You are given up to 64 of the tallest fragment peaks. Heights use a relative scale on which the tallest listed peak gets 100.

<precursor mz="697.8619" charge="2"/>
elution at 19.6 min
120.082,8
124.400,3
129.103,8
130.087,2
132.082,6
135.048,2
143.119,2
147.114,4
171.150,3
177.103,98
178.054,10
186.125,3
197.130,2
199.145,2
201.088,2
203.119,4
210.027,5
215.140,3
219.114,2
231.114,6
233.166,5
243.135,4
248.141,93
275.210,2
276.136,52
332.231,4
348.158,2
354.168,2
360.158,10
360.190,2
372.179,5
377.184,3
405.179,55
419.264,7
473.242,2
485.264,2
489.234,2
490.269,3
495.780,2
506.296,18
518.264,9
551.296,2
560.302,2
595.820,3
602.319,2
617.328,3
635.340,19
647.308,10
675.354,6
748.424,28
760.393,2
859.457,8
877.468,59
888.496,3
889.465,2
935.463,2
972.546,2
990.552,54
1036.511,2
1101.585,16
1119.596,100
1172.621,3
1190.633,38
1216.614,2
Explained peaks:
ion	m/z
y1 +K	147.114
y2 +K	275.210
y3 +G	332.231
y4 +S	419.264
y5 +S	506.296
y6 +E	635.340
y7 +I	748.424
y8 +E	877.468
y9 +I	990.552
y9^2	495.780
y10 +E	1119.596
y10^2	560.302
y11 +A	1190.633
y11^2	595.820
b2 +[Carbamidomethyl]-FA	276.136
b3 +E	405.179
b4 +I	518.264
b5 +E	647.308
b6 +I	760.393
y1-H2O	129.103
y1-NH3	130.087
y6-H2O	617.328
y8-H2O	859.457
y9-H2O	972.546
y10-H2O	1101.585
y10-H2O^2	551.296
y11-H2O	1172.621
a1	177.103
a2	248.141
a3	377.184
a4	490.269
internal-GK	186.125
internal-AE	201.088
internal-EI-CO	215.140
internal-EI	243.135
internal-EIE-H2O	354.168
internal-SSGK	360.190
internal-EIE	372.179
internal-EIEI	485.264
immonium F	120.082
Candidate: [Carbamidomethyl]-FAEIEIESSGKK (0.85)
Formula: C61H99N15O22 | Error: +0.2 ppm | Share of listed intensity explained: 90% | Cleavages seen: 11 of 11 | Observed mass: 1393.709 Da | Order not shown by the fragments: none

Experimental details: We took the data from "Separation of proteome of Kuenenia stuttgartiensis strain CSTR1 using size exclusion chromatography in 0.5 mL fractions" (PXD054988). Organism of origin: Candidatus Kuenenia stuttgartensis. Conditions of this sample: run type: fraction series; strain: CSTR1; material: cell extract; extract: size exclusion fraction F3 (0.5 mL); fraction: F3. The protein sample was treated with trypsin for digestion. These are HCD spectra acquired on Orbitrap Fusion.